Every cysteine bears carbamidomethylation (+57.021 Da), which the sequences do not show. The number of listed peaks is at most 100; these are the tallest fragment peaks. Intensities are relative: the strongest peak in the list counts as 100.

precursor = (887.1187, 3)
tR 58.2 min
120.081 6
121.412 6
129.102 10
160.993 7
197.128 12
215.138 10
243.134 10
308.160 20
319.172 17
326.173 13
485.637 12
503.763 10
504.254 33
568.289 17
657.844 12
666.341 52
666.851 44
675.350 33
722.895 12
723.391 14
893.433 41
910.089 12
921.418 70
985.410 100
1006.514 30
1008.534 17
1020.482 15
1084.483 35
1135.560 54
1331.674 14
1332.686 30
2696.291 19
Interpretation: KSESFSNLLEITLLVGNYM[Oxidation]NAGSR, fairly high, 90%
Modified residues: oxidation on M19; Chemical formula: C115H187N31O39S; Precursor error: +0.7 ppm; Share of listed intensity explained: 74%; Cleavages seen: 8 of 23; Order not fixed by the main ion series: K1-L8, I11-T12, G16-M19, N20-A21, G22-R24
Fragment assignments: y3 = 319.172 | y5 = 504.254 | y9 = 985.410 | y10 = 1084.483 | b8 = 893.433 | b9 = 1006.514 | b9++ = 503.763 | b10 = 1135.560 | b10++ = 568.289 | b12++ = 675.350 | y9-CH4SO = 921.418 | y10-CH4SO = 1020.482 | b12-H2O = 1331.674 | b12-H2O++ = 666.341 | b13-H2O++ = 722.895 | internal IT-H2O = 197.128 | internal IT = 215.138 | internal LE = 243.134 | Imm-F = 120.081 | b13-H2O++ iso1 = 723.391

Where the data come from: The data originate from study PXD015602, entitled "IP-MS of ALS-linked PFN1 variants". The sample was taken from Homo sapiens. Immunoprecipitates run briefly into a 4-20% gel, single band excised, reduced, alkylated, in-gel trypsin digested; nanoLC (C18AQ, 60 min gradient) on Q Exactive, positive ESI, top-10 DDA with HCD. enzyme=trypsin. Recorded with HCD fragmentation (instrument: Q Exactive).